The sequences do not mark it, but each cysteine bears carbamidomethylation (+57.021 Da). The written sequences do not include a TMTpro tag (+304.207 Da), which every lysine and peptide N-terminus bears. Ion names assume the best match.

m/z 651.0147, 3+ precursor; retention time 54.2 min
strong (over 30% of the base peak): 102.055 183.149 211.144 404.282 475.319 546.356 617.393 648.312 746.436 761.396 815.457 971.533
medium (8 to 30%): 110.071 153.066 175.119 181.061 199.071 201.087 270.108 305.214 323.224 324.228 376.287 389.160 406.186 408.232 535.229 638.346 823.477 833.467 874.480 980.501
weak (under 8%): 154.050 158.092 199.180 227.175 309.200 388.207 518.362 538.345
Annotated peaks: 102.06 is immonium E; 158.09 is y1-NH3; 175.12 is y1; 183.15 is internal-PL-CO; 199.18 is internal-LL-CO; 201.09 is internal-AE; 211.14 is internal-PL; 227.18 is internal-LL; 305.21 is intact tag; 324.23 is internal-PLL; 376.29 is a1; 389.16 is y3-NH3; 404.28 is b1; 406.19 is y3; 475.32 is b2; 518.36 is a3; 535.23 is y4; 546.36 is b3; 617.39 is b4; 648.31 is y5; 746.44 is b5; 761.40 is y6; 815.46 is b6-H2O; 833.47 is b6; 874.48 is y7; 971.53 is y8; 980.50 is b7
Candidate peptides:
  VAAAESM[Oxidation]PLLLECAR: 99%
Chemical formula: C77[13C]7H144N20[15N]2O26S2 | Calculated monoisotopic mass: 1950.0239 Da | Precursor error: -0.8 ppm | Explained intensity: 86% | From protein: Importin-5 (IPO5, O00410) | Organism: Homo sapiens | Neutral mass: 1950.022 Da | Order not shown by the fragments: C13-A14

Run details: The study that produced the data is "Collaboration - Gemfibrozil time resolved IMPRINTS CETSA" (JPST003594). Species sampled: Homo sapiens. Recorded for this sample: strain: PC3; fraction: 7. The peptides result from digestion with trypsin. Instrument and fragmentation method: Q Exactive, HCD.